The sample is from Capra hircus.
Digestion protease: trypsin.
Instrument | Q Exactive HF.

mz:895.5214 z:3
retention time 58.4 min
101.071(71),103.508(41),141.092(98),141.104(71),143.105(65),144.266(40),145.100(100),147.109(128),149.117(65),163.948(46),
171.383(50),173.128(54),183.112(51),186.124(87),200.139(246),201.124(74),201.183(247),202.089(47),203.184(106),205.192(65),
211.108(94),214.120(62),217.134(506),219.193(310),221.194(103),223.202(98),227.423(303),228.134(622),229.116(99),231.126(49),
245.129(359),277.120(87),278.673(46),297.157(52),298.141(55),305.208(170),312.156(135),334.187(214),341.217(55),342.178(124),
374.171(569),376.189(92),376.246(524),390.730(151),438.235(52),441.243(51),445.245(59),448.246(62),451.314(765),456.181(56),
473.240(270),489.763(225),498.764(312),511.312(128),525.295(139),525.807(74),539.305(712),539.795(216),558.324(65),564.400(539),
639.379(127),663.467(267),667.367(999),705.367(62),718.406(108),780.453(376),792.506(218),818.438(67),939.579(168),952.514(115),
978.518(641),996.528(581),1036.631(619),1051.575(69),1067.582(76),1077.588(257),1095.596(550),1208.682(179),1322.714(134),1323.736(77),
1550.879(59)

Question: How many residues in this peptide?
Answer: A total of 18 residues.

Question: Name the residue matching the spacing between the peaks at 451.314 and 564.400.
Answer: Measured gap 113.086 versus residue mass 113.084: a match to leucine or isoleucine (L/I).

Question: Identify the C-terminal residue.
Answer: K, lysine.

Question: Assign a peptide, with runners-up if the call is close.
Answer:
#1 (itraq8)-AYQIDTVINLNVPFEVIK(itraq8): 0.99

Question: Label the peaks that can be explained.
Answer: 451.314 (y1), 564.400 (y2), 663.467 (y3), 792.506 (y4), 939.579 (y5), 1036.631 (y6), 376.246 (b1), 539.305 (b2), 667.367 (b3), 780.453 (b4), 996.528 (b6), 1095.596 (b7), 1208.682 (b8), 1322.714 (b9), 978.518 (b6-H2O), 1077.588 (b7-H2O), 511.312 (a2), 639.379 (a3), 173.128 (TV-CO internal), 183.112 (TV-H2O internal), 200.139 (IN-CO internal), 201.124 (TV internal), 217.134 (PF-CO internal), 228.134 (IN internal), 229.116 (ID internal), 245.129 (PF internal), 341.217 (INL internal), 342.178 (NLN internal), 374.171 (PFE internal), 441.243 (NLNV internal), 473.240 (VPFE internal), 101.071 (immonium Q), 305.208 (intact tag)